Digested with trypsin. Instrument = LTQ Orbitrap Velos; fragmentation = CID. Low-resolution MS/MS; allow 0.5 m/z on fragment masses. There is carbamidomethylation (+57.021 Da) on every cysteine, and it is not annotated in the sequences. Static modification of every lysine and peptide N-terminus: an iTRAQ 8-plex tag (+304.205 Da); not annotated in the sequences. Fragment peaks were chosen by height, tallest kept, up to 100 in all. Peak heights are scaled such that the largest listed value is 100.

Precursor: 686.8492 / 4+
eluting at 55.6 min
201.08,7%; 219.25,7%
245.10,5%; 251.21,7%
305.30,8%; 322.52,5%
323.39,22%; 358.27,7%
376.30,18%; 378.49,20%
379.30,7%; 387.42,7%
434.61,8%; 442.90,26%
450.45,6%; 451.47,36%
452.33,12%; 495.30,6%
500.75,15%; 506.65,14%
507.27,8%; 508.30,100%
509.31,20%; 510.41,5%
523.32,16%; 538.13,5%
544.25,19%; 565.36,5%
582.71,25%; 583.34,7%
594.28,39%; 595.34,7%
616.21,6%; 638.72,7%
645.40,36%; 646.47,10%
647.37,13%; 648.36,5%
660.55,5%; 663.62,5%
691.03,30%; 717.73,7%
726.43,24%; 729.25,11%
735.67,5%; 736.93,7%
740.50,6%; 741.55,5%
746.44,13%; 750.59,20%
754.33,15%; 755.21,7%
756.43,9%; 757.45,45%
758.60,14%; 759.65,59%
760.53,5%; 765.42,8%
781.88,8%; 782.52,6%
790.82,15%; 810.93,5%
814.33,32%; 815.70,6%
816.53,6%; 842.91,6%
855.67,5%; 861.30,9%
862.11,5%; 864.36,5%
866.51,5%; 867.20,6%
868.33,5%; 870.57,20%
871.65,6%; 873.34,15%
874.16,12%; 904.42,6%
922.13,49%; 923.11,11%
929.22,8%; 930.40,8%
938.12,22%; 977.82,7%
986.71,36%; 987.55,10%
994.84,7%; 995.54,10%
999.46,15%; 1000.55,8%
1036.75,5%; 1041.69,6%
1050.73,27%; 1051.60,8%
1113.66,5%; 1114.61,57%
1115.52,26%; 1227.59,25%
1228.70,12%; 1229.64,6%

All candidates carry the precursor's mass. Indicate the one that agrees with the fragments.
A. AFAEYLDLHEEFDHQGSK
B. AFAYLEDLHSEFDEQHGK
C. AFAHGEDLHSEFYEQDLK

B.

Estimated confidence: firm
Peak labels: 451.47 [y1 +K], 508.30 [y2 +G], 645.40 [y3 +H], 323.39 [y3²⁺], 647.37 [y8²⁺], 691.03 [y9²⁺ +S], 759.65 [y10²⁺ +H], 506.65 [y10³⁺], 873.34 [y12²⁺ +DL], 938.12 [y13²⁺ +E], 376.30 [b1 +A], 523.32 [b2 +F], 594.28 [b3 +A], 757.45 [b4 +Y], 870.57 [b5 +L], 1114.61 [b7 +ED], 1227.59 [b8 +L], 726.43 [b10²⁺ +HS], 922.13 [b13²⁺ +EFD], 986.71 [b14²⁺ +E], 1050.73 [b15²⁺ +Q], 746.44 [b16³⁺ +H], 756.43 [y4-NH3], 750.59 [y10-H2O²⁺], 781.88 [b11-H2O²⁺], 495.30 [a2], 582.71 [y12³⁺ or y7²⁺], 790.82 [b11²⁺ or y17³⁺], 999.46 [b6 or y6-H2O], 452.33 [y1+i], 509.31 [y2+i], 595.34 [b3+i], 646.47 [y3+i], 758.60 [b4+i], 871.65 [b5+i], 1115.52 [b7+i], 1228.70 [b8+i]